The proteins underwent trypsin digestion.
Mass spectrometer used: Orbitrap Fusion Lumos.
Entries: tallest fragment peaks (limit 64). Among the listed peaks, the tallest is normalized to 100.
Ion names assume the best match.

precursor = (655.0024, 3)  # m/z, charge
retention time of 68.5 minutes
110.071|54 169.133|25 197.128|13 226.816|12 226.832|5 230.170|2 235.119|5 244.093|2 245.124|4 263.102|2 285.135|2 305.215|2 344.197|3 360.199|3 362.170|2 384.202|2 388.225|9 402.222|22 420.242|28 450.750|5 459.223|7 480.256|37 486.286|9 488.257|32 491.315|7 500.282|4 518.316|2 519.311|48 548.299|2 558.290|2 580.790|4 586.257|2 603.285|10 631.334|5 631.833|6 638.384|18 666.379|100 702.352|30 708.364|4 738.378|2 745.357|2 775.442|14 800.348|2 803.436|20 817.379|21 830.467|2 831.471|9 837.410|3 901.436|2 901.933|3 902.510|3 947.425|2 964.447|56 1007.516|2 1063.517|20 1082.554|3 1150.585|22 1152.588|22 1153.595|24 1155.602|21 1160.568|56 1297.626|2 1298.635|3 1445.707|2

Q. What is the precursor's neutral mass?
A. 1961.985 Da, obtained as 3 × (m/z − 1.00728).

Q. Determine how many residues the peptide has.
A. It contains 14 residues.

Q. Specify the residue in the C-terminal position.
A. Arginine [R].

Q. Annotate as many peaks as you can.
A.
y3+ +QGR	360.199
y4+ +Q	488.257
y5+ +D	603.285
y6+ +V	702.352
y7+ +D	817.379
y8+ +F	964.447
y9+ +V	1063.517
y10+ +P	1160.568
y10++	580.790
y11+ +H	1297.626
b1+ +(+304.21)-D	420.242
b2+ +V	519.311
b3+ +F	666.379
b4+ +H	803.436
b4++	402.222
b5++ +P	450.750
b6++ +V	500.282
b8++ +FD	631.334
b10++ +VD	738.378
y5-NH3+	586.257
y7-NH3+	800.348
y8-NH3+	947.425
a2+	491.315
a3+	638.384
a4+	775.442
internal PV-CO	169.133
internal PV	197.128
internal HP	235.119
internal DQ	244.093
internal FD	263.102
internal FH	285.135
internal PVF	344.197
internal VFD	362.170
internal VFH	384.202
internal PVFD	459.223
internal PVFDV	558.290
immonium H	110.071
tag ion	305.215
b8++ M+1	631.833
y11+ M+1	1298.635

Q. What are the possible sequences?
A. (+304.21)-DVFHPVFDVDQQGR
Match confidence: near certain

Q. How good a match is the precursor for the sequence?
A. With a calculated m/z of 655.0046, the error comes to -3.4 ppm.

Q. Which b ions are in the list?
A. b1, b2, b3, b4, b5, b6, b8 and b10.